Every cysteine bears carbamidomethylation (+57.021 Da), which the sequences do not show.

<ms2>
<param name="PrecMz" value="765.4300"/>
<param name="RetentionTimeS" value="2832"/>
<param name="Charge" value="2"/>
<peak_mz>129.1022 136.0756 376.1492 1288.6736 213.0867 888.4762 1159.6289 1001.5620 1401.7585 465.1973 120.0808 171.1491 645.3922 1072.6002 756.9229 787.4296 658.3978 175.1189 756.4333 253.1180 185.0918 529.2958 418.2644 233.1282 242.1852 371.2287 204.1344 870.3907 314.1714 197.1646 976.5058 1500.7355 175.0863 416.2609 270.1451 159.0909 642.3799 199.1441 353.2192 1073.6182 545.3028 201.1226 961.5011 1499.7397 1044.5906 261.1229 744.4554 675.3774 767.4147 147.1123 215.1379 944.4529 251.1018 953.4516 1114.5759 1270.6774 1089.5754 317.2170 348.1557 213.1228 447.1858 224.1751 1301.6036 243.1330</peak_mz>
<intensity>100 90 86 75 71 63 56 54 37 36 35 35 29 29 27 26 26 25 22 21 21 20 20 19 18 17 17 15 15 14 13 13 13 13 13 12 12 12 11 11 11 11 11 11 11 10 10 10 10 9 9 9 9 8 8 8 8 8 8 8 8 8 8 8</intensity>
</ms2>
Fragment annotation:
m/z 1288.6736: y11
m/z 888.4762: y7
m/z 1159.6289: y10
m/z 1001.5620: y8
m/z 1401.7585: y12
m/z 1072.6002: y9
m/z 756.9229: precursor-NH3^2
m/z 787.4296: y6
m/z 175.1189: y1
m/z 529.2958: b5
m/z 242.1852: b2
m/z 371.2287: b3
m/z 416.2609: y3
m/z 642.3799: b6
m/z 353.2192: b3-H2O
m/z 545.3028: y4
m/z 224.1751: b2-H2O
Leading candidate: KLESALTELEQLR (near certain, 99%)
Chemical formula: C66H116N18O23
Monoisotopic mass: 1528.8461 Da
Precursor error: -0.4 ppm
Intensity explained: 34%
Backbone bonds with an ion: 10 of 12
Protein match: Nucleoprotein TPR (TPR, P12270)
Precursor neutral mass: 1528.845 Da
Order not fixed by the main ion series: E8-L9, Q11-L12

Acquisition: The specimen is from Homo sapiens. Fragmented using HCD.